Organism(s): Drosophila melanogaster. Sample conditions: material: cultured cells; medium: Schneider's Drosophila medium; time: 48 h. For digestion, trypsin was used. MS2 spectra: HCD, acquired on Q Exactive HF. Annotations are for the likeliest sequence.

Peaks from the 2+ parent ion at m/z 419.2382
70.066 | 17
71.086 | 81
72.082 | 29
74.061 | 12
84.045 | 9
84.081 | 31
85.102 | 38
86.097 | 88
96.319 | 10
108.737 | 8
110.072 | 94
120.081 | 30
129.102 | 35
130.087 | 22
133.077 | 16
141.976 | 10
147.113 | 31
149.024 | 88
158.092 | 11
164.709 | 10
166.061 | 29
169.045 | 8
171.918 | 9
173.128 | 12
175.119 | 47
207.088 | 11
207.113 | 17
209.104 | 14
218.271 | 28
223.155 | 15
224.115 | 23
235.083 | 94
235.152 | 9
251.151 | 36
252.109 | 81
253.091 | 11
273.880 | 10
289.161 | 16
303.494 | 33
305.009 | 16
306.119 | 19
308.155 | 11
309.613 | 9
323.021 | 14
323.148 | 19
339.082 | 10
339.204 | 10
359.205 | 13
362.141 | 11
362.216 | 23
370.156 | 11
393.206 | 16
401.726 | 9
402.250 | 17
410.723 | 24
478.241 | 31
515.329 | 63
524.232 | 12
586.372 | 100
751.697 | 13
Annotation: y1 +R at 175.119 | y2 +N at 289.161 | y3 +I at 402.250 | y4 +L at 515.329 | y5 +A at 586.372 | y6²⁺ +H at 362.216 | b2 +NH at 252.109 | b3 +A at 323.148 | y1-NH3 at 158.092 | b2-NH3 at 235.083 | b3-NH3 at 306.119 | a2 at 224.115 | p-NH3²⁺ at 410.723 | int(HA) at 209.104 | L/I immonium at 86.097 | H immonium at 110.072
Putative IDs:
- NHALINR (confidence 0.99)
Modifications: none; Chemical formula: C35H60N14O10; Theoretical neutral mass: 836.4617 Da; Error: +0.2 ppm; Intensity explained: 45%; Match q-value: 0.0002; Protein match: GMP synthase (glutamine-hydrolyzing) (bur, Q8WSN4); Neutral mass: 836.462 Da